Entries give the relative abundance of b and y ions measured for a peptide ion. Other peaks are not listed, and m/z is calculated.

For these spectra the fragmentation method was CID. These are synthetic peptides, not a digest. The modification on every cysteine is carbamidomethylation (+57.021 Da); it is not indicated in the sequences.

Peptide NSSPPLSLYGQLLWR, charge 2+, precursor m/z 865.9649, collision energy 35
361.198 5 y(2)
386.167 1 b(4)
468.259 1 y(7) 2+
474.282 3 y(3)
483.220 1 b(5)
568.317 1 y(9) 2+
587.366 4 y(4)
596.304 4 b(6)
673.385 2 y(11) 2+
683.336 2 b(7)
715.425 2 y(5)
721.911 100 y(12) 2+
765.427 13 y(13) 2+
772.446 11 y(6)
796.420 5 b(8)
808.943 3 y(14) 2+
935.510 10 y(7)
959.483 12 b(9)
1016.505 1 b(10)
1048.594 7 y(8)
1135.626 10 y(9)
1144.563 1 b(11)
1248.710 1 y(10)
1257.647 2 b(12)
1345.763 4 y(11)
1370.731 3 b(13)
1442.815 12 y(12)
1529.848 1 y(13)
1556.811 4 b(14)
1616.880 1 y(14)

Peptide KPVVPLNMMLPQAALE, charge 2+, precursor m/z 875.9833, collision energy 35
261.145 1 y(2)
325.223 6 b(3)
332.182 1 y(3)
403.219 2 y(4)
424.292 25 b(4)
440.260 1 b(8) 2+
505.780 1 b(9) 2+
521.345 1 b(5)
531.277 1 y(5)
562.322 1 b(10) 2+
628.330 60 y(6)
634.429 3 b(6)
674.878 1 b(12) 2+
710.396 12 b(13) 2+
741.414 12 y(7)
745.915 31 b(14) 2+
748.472 4 b(7)
802.457 57 b(15) 2+
879.512 1 b(8)
1003.495 3 y(9)
1010.553 15 b(9)
1117.538 2 y(10)
1123.637 100 b(10)
1220.689 2 b(11)
1230.622 1 y(11)
1327.675 26 y(12)
1348.748 9 b(12)
1419.785 6 b(13)
1426.743 2 y(13)
1490.822 6 b(14)
1525.812 1 y(14)
1603.906 1 b(15)
1622.865 1 y(15)

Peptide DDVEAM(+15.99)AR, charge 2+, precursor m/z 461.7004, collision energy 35
175.119 7 y(1)
231.061 18 b(2)
246.156 12 y(2)
330.130 30 b(3)
346.673 25 y(6) 2+
393.191 17 y(3)
404.187 6 y(7) 2+
530.209 9 b(5)
593.271 100 y(5)
677.245 6 b(6)
692.340 27 y(6)
748.282 4 b(7)
807.367 1 y(7)

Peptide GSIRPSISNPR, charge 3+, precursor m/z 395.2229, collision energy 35
136.589 1 y(2) 2+
145.061 12 b(2)
175.119 1 y(1)
193.611 1 y(3) 2+
207.627 2 b(4) 2+
237.127 20 y(4) 2+
256.153 2 b(5) 2+
258.145 2 b(3)
272.172 31 y(2)
293.669 5 y(5) 2+
299.669 4 b(6) 2+
356.211 60 b(7) 2+
386.215 45 y(3)
399.727 6 b(8) 2+
414.246 6 b(4)
456.749 10 b(9) 2+
463.762 33 y(8) 2+
473.247 73 y(4)
505.275 1 b(10) 2+
511.299 19 b(5)
520.304 100 y(9) 2+
563.820 1 y(10) 2+
586.331 3 y(5)
598.331 9 b(6)
673.363 1 y(6)
711.415 13 b(7)
770.416 2 y(7)
798.447 1 b(8)
912.490 1 b(9)

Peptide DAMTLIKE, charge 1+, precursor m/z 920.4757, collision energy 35
276.155 8 y(2)
318.112 9 b(3)
389.239 18 y(3)
419.159 14 b(4)
502.324 14 y(4)
532.244 90 b(5)
603.371 26 y(5)
645.328 79 b(6)
734.412 13 y(6)
773.423 100 b(7)
805.449 49 y(7)